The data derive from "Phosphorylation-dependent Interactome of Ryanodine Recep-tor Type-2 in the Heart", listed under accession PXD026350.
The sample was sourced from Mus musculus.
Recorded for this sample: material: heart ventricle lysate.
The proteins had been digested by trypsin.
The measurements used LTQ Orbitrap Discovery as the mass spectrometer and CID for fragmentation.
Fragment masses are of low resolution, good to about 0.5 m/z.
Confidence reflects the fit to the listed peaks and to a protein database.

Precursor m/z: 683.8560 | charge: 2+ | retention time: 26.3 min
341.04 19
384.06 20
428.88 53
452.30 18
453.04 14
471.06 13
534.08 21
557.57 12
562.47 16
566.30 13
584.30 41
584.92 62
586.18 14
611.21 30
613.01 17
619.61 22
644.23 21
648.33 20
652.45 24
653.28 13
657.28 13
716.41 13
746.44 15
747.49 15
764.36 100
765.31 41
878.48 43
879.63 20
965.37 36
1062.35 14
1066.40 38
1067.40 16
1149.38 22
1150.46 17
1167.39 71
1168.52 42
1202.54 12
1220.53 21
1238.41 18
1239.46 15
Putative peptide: [+57.0215]-AATTSNPSKFSAK 80%
Observed mass: 1365.697 Da
Marked peaks:
384.06,b4-H2O
452.30,y4
471.06,b5-H2O
584.30,y11++
586.18,b6-NH3
619.61,y12++
764.36,y7
765.31,y7 M+1
878.48,y8
879.63,y8 M+1
965.37,y9
1062.35,b10
1066.40,y10
1067.40,y10 M+1
1149.38,b11
1150.46,b11 M+1
1167.39,y11
1168.52,y11 M+1
1202.54,b12-H2O
1220.53,b12
1238.41,y12
1239.46,y12 M+1